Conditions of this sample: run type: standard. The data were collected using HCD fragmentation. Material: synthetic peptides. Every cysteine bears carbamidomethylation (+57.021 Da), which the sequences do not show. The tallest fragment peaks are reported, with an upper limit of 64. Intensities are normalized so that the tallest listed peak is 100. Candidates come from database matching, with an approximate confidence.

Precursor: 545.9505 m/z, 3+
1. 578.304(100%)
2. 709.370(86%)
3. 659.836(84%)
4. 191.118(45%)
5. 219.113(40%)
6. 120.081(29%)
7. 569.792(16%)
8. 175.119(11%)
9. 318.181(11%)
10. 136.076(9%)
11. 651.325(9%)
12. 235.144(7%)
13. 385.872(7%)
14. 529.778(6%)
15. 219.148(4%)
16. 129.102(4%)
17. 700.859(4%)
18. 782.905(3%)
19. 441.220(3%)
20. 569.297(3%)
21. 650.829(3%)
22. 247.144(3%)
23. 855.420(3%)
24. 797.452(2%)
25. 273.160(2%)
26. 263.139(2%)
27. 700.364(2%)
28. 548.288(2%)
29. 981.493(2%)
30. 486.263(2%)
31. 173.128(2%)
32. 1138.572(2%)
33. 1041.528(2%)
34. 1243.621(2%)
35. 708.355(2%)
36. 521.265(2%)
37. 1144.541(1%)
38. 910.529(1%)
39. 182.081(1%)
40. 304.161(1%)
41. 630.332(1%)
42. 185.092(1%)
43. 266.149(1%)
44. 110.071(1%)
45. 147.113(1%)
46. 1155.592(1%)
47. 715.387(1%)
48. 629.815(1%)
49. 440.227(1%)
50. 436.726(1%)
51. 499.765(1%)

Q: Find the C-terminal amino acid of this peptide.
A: Arginine, R.

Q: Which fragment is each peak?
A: 175.12: y1, 304.16: y2, 441.22: y3, 436.73: y6++, 486.26: y7++, 529.78: y8++, 1155.59: y9, 659.84: y10++, 440.23: y10+++, 709.37: y11++, 782.91: y12++, 219.11: b2, 318.18: b3, 708.36: y5-NH3, 855.42: y6-NH3, 1041.53: y8-NH3, 521.27: y8-NH3++, 1138.57: y9-NH3, 569.30: y9-H2O++, 569.79: y9-NH3++, 650.83: y10-H2O++, 651.33: y10-NH3++, 700.36: y11-H2O++, 700.86: y11-NH3++, 191.12: a2, 185.09: int(PS), 219.15: int(FV-CO), 235.14: int(VY-CO), 247.14: int(FV), 263.14: int(VY), 715.39: int(PSVFQR), 110.07: imm(H), 120.08: imm(F), 136.08: imm(Y)

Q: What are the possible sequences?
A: AFVYPSVFQRHER (confidence 99%)